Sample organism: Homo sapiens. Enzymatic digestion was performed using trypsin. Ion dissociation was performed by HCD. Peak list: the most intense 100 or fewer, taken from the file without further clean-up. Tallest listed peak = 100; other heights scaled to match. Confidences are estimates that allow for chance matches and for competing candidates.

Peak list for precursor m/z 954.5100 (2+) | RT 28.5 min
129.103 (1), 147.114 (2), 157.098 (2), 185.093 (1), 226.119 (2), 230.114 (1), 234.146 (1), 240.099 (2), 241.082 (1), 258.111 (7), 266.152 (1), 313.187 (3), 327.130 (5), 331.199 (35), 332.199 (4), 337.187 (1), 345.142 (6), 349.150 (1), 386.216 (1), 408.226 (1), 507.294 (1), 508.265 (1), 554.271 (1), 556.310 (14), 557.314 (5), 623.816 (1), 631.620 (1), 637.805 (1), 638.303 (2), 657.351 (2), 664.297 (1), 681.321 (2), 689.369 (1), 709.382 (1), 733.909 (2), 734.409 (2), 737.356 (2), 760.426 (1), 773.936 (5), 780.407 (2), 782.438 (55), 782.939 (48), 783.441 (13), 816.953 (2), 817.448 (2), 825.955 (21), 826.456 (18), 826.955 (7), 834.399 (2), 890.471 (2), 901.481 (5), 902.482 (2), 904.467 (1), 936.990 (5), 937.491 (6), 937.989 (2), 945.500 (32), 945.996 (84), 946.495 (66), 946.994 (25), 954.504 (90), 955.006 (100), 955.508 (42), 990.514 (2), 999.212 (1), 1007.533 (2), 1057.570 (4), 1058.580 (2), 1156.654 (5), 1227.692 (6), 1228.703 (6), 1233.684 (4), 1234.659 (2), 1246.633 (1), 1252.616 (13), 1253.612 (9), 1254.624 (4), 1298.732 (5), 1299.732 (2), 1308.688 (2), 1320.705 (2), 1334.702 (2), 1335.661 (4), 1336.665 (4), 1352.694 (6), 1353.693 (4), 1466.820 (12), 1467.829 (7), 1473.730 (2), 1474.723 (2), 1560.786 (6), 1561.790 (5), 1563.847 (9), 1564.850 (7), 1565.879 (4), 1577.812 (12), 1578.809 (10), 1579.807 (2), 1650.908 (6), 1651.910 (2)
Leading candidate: QESPPAAAVRPFTPQPSK, highly likely
Modified residues: none; Share of listed intensity explained: 92%; Bonds covered: 14 of 17
Marked peaks: y1-H2O+ at 129.10, y1+ at 147.11, internal SP-CO at 157.10, internal SP at 185.09, internal PQ at 226.12, a2+ at 230.11, y2+ at 234.15, b2-H2O+ at 240.10, b2-NH3+ at 241.08, b2+ at 258.11, internal PPA at 266.15, y3-H2O+ at 313.19, b3-H2O+ at 327.13, y3+ at 331.20, y3+ iso1 at 332.20, internal PPAA at 337.19, b3+ at 345.14, internal PPAAA at 408.23, internal PPAAAV at 507.29, y5+ at 556.31, y5+ iso1 at 557.31, y6+ at 657.35, b7-NH3+ at 664.30, b7+ at 681.32, y14++ at 733.91, y14++ iso1 at 734.41, y15-NH3++ at 773.94, b15-H2O++ at 780.41, y15++ at 782.44, y15++ iso1 at 782.94, y15++ iso2 at 783.44, y16-H2O++ at 816.95, y16-NH3++ at 817.45, y16++ at 825.96, y16++ iso1 at 826.46, y16++ iso2 at 826.96, b9-NH3+ at 834.40, y17++ at 890.47, y8+ at 901.48, y8+ iso1 at 902.48, precursor-H2O++ at 945.50, precursor-NH3++ at 946.00, precursor-NH3++ iso1 at 946.50, precursor-NH3++ iso2 at 946.99, precursor++ at 954.50, precursor++ iso1 at 955.01, precursor++ iso2 at 955.51, b10-NH3+ at 990.51, b10+ at 1007.53, y9+ at 1057.57, y9+ iso1 at 1058.58, y10+ at 1156.65, y11+ at 1227.69, y11+ iso1 at 1228.70, y12+ at 1298.73, y12+ iso1 at 1299.73, b13-H2O+ at 1334.70, b13-NH3+ at 1335.66, b13-NH3+ iso1 at 1336.67, b13+ at 1352.69, b13+ iso1 at 1353.69, y14+ at 1466.82, y14+ iso1 at 1467.83, b15-NH3+ at 1560.79, b15-NH3+ iso1 at 1561.79, y15+ at 1563.85, y15+ iso1 at 1564.85, b15+ at 1577.81, b15+ iso1 at 1578.81, b15+ iso2 at 1579.81, y16+ at 1650.91, y16+ iso1 at 1651.91